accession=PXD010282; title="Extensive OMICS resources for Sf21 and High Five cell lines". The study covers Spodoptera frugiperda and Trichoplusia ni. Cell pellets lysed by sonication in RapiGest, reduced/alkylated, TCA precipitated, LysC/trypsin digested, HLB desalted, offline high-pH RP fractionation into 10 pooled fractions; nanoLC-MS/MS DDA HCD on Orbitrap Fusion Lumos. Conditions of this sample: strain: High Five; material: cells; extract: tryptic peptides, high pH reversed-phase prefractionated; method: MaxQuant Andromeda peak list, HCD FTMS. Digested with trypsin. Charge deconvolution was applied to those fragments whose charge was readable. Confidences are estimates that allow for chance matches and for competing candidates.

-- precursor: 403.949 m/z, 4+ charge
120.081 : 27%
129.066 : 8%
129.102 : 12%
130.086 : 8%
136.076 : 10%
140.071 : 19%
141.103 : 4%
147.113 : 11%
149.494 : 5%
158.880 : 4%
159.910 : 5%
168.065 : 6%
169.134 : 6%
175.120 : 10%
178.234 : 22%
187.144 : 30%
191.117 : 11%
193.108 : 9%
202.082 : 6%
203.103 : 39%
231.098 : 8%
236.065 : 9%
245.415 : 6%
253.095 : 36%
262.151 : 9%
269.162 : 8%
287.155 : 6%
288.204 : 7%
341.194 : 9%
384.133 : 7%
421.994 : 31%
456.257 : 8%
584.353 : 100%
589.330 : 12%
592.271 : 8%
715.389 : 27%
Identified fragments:
m/z 147.113: y1
m/z 584.353: y5
m/z 715.389: y6
m/z 231.098: b2
m/z 129.102: y1-18
m/z 130.086: y1-17
m/z 203.103: a2
m/z 341.194: PSR internal
m/z 384.133: DHM internal
Suggested sequence: TETNSIDHMPSRPK (0.90)
Chemical formula: C66H109N21O24S | Share of listed intensity explained: 41% | Organism: Trichoplusia ni